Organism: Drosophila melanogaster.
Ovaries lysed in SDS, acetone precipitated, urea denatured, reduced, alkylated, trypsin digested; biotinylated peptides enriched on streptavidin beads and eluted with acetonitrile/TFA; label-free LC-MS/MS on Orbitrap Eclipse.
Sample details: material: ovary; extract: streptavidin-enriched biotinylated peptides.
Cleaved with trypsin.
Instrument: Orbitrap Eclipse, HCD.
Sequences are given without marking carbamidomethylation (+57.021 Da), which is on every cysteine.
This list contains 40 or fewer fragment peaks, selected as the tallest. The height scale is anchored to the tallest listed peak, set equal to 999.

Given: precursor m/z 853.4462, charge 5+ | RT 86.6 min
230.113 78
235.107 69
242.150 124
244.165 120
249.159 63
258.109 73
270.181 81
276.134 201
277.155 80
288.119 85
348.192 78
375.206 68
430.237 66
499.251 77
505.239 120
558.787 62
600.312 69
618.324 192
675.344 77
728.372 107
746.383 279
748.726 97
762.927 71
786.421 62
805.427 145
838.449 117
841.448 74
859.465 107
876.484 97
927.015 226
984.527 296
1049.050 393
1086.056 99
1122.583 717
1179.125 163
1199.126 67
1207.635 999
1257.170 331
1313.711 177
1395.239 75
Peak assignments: 244.165: y2 +PK | 375.206: y3 +M | 762.927: y13^2+ | 876.484: y15^2+ +NL | 927.015: y16^2+ +T | 984.527: y17^2+ +D | 1049.050: y18^2+ +E | 1122.583: y19^2+ +F | 748.726: y19^3+ | 1179.125: y20^2+ +L | 786.421: y20^3+ | 1207.635: y21^2+ +G | 805.427: y21^3+ | 1257.170: y22^2+ +V | 838.449: y22^3+ | 1313.711: y23^2+ +L | 1395.239: y24^2+ +Y | 276.134: b2 +FQ | 505.239: b5 +SAA | 618.324: b6 +I | 675.344: b7 +G | 746.383: b8 +A | 859.465: b9 +L | 1199.126: y21-NH3^2+ | 600.312: b6-H2O | 728.372: b8-H2O | 841.448: b9-H2O | 230.113: internal SAA | 235.107: internal AY | 242.150: internal LQ | 249.159: internal YL-CO | 258.109: internal QE | 270.181: internal LVG | 277.155: internal YL | 288.119: internal EAS | 348.192: internal AYL
Best match: FQSAAIGALQEASEAYLVGLFEDTNLCAIHAKRVTIMPK [0.99]
Modified residues: only the fixed ones
Formula: C190H304N50O57S2
Mass error: +1.8 ppm
Intensity explained: 95%
Backbone bonds with an ion: 19 of 38
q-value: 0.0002
Protein match: Histone H3.3A (His3.3A, C0HL66)
Organism: Drosophila melanogaster
Observed mass: 4262.195 Da
Order not fixed by the main ion series: F1-Q2, S3-A5, Q10-A15, N25-L26, C27-I36, P38-K39